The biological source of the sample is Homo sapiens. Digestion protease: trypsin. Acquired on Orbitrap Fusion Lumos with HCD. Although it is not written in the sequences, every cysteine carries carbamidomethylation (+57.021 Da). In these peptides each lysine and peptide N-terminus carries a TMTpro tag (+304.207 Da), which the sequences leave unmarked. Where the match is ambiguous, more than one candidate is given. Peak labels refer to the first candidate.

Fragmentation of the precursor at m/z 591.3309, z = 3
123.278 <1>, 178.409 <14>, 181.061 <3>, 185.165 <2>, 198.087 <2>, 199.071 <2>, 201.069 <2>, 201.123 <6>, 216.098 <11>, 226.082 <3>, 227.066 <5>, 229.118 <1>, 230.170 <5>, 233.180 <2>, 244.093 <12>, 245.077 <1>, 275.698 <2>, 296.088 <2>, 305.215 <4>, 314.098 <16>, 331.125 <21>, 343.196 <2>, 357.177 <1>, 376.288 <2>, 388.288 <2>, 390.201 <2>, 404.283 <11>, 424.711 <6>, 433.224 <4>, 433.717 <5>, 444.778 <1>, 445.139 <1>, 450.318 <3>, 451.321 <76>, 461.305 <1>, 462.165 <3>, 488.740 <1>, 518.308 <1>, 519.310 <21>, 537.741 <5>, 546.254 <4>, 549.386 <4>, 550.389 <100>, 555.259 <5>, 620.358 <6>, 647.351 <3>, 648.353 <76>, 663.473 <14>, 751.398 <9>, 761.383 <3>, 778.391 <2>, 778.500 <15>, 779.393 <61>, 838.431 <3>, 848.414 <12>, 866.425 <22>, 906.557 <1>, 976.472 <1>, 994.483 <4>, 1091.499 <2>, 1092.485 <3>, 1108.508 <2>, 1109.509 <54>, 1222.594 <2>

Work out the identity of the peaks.
y1 = 451.321, y2 = 550.389, y2 2+ = 275.698, y3 = 663.473, y4 = 778.500, y5 = 906.557, b1 = 404.283, b2 = 519.310, b3 = 648.353, b4 = 779.393, b5 = 866.425, b6 = 994.483, b7 = 1109.509, b8 = 1222.594, y5-H2O 2+ = 444.778, b4-H2O = 761.383, b5-H2O = 848.414, b6-H2O = 976.472, b7-H2O = 1091.499, b7-NH3 = 1092.485, a1 = 376.288, a3 = 620.358, a4 = 751.398, a5 = 838.431, int(SQ-H2O) = 198.087, int(DI-CO) = 201.123, int(SQ) = 216.098, int(DE-H2O) = 227.066, int(DI) = 229.118, int(QD) = 244.093, int(DE) = 245.077, int(SQD) = 331.125, int(QDI) = 357.177, int(MSQD) = 462.165, whole tag = 305.215

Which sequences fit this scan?
VDEMSQDIVK, 0.99

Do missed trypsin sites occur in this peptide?
The peptide contains none.

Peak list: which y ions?
y1, y2, y3, y4 and y5.

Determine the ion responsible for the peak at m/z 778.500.
The identity of the m/z 778.500 peak is y4: the last 4 residues (DIVK), charge 1+.